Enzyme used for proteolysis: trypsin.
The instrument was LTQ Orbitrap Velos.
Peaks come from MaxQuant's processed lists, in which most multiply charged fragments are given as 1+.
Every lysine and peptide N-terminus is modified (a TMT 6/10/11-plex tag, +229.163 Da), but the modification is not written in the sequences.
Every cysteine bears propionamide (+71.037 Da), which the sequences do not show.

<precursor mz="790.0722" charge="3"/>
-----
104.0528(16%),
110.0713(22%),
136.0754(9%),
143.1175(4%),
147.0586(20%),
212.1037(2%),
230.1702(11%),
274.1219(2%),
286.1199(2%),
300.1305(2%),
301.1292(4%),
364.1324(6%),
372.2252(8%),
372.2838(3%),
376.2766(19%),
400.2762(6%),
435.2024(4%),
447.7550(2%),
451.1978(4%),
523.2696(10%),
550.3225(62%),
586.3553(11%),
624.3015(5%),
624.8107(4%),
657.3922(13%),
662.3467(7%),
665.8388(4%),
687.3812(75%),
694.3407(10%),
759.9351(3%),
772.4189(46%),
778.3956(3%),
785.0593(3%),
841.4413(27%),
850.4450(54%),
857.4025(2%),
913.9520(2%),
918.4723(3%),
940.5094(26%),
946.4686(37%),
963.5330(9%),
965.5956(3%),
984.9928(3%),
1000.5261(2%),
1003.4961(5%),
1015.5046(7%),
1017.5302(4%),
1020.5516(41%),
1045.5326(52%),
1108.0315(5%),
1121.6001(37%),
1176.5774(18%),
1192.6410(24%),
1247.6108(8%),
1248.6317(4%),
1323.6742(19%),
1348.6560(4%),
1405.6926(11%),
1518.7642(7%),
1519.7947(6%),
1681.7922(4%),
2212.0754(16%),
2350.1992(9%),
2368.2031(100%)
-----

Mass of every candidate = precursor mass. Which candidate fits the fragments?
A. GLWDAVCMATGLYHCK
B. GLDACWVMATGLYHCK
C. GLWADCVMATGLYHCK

Best fit: C

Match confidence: very strong, 99%
Annotation: 376.2766 -> y1 +K, 550.3225 -> y2 +C, 687.3812 -> y3 +H, 850.4450 -> y4 +Y, 963.5330 -> y5 +L, 1020.5516 -> y6 +G, 1121.6001 -> y7 +T, 1192.6410 -> y8 +A, 1323.6742 -> y9 +M, 662.3467 -> y9++, 400.2762 -> b2 +GL, 586.3553 -> b3 +W, 657.3922 -> b4 +A, 772.4189 -> b5 +D, 946.4686 -> b6 +C, 1045.5326 -> b7 +V, 1176.5774 -> b8 +M, 1247.6108 -> b9 +A, 1348.6560 -> b10 +T, 1405.6926 -> b11 +G, 1518.7642 -> b12 +L, 372.2838 -> a2, 918.4723 -> a6, 2368.2031 -> prec, 274.1219 -> internal CV, 301.1292 -> internal YH, 104.0528 -> immonium M, 110.0713 -> immonium H, 136.0754 -> immonium Y, 230.1702 -> intact tag